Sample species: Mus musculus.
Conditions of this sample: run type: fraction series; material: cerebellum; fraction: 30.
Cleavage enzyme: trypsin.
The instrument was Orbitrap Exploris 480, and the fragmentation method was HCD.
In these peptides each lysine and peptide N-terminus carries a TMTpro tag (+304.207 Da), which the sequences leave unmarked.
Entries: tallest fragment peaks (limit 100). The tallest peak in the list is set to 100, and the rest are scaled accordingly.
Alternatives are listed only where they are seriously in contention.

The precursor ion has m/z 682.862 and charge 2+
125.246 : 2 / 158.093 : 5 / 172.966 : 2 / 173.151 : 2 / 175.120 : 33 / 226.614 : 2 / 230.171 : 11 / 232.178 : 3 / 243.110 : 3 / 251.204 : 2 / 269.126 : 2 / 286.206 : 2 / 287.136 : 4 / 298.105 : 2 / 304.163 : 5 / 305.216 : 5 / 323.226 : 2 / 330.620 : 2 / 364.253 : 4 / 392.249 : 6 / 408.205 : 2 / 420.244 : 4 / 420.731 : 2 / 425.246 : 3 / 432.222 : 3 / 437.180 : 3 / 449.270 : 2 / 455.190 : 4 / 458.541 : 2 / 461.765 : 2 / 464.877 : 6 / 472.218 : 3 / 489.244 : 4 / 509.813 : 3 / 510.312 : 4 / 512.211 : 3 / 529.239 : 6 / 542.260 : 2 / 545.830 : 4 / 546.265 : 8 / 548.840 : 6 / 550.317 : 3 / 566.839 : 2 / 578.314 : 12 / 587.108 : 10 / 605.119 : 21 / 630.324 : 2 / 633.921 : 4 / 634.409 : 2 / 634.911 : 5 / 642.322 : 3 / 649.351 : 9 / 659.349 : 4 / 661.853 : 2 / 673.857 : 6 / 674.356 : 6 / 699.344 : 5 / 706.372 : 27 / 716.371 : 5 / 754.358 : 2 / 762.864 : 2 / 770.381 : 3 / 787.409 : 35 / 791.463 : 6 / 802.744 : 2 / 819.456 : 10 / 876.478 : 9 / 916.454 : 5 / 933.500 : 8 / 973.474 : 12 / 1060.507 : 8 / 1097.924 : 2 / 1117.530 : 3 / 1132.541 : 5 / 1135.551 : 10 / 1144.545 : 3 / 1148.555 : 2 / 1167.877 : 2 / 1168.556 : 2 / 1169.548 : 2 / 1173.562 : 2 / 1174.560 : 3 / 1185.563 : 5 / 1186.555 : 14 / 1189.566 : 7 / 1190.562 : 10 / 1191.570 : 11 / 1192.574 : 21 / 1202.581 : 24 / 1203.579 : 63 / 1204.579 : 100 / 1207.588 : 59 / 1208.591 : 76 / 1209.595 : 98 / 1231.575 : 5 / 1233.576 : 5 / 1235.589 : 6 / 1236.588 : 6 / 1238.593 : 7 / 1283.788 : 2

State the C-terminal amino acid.
R, arginine.

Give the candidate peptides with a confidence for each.
SGEAGLGGQER
P(correct): 99%

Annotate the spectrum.
787.409 = y8; 175.120 = y1; 706.372 = b5; 578.314 = b3; 973.474 = y10; 819.456 = b6; 876.478 = b7; 649.351 = b4; 933.500 = b8; 546.265 = y5; 529.239 = y5-NH3; 392.249 = b1; 674.356 = precursor-H2O++ 13C; 791.463 = a6; 673.857 = precursor-H2O++; 716.371 = y7; 304.163 = y2; 699.344 = y7-NH3; 305.216 = intact tag; 158.093 = y1-NH3; 916.454 = y9; 659.349 = y6; 489.244 = y4; 287.136 = y2-NH3; 364.253 = a1; 770.381 = y8-NH3; 243.110 = int GGQ; 432.222 = y3; 472.218 = y4-NH3; 642.322 = y6-NH3; 550.317 = a3; 449.270 = b2

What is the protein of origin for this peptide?
Zinc finger protein 219 (Znf219, Q6IQX8), residues 716 to 726; the same sequence is also encoded elsewhere (other genes: 1).

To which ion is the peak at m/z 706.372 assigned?
The ion observed at m/z 706.372 is b5. It represents the first 5 residues (SGEAG), charge 1+.

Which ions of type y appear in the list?
y1, y2, y3, y4, y5, y6, y7, y8, y9 and y10.

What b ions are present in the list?
b1, b2, b3, b4, b5, b6, b7 and b8.